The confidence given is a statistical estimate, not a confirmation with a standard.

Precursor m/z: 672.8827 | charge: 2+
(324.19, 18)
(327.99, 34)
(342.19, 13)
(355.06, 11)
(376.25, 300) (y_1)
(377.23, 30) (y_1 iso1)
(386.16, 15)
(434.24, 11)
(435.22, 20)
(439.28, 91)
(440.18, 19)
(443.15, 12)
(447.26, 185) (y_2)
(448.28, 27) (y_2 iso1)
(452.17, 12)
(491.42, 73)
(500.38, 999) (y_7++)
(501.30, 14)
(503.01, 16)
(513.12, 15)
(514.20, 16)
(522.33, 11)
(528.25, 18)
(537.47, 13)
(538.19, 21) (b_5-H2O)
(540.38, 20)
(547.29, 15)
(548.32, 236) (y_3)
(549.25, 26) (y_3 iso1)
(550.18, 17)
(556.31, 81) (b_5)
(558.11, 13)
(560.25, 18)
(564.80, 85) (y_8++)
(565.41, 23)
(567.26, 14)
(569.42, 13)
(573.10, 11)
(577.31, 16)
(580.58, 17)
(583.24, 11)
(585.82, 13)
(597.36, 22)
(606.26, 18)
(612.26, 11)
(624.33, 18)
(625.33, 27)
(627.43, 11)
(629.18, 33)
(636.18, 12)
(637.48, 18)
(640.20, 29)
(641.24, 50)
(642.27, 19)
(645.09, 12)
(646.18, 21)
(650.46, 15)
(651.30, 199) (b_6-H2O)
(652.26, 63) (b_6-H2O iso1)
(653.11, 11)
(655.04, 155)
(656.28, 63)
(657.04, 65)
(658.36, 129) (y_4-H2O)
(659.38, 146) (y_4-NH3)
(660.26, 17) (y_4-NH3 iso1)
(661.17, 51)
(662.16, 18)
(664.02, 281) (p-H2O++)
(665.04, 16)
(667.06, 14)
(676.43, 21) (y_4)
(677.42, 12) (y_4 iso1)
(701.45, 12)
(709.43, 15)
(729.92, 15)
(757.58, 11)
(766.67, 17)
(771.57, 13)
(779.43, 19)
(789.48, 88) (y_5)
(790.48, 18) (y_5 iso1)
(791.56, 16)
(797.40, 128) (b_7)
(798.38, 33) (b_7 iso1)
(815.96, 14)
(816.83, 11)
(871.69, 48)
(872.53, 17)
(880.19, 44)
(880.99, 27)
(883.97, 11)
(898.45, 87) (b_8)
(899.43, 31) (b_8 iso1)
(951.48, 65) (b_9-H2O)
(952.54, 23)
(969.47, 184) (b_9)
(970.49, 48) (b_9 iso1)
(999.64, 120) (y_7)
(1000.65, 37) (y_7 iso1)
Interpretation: DTEPLIQTAK[+229.1629]
ID confidence: 99%
Theoretical neutral mass: 1343.7499 Da
Intensity explained: 69%
Cleavages seen: 7 of 9
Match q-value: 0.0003
Taxon: Homo sapiens
Order not fixed by the main ion series: D1-T2, P4-L5

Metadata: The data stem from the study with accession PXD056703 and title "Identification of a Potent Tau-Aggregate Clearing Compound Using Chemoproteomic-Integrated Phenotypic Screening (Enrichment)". The sample was obtained from Homo sapiens. Sample conditions: strain: SH-SY5Y; material: cell lysate; extract: streptavidin enrichment of probe-labelled proteins. Cleaved with trypsin. Instrument: Orbitrap Fusion Lumos (fragmentation by CID). MS2 resolution: low (0.5 m/z tolerance).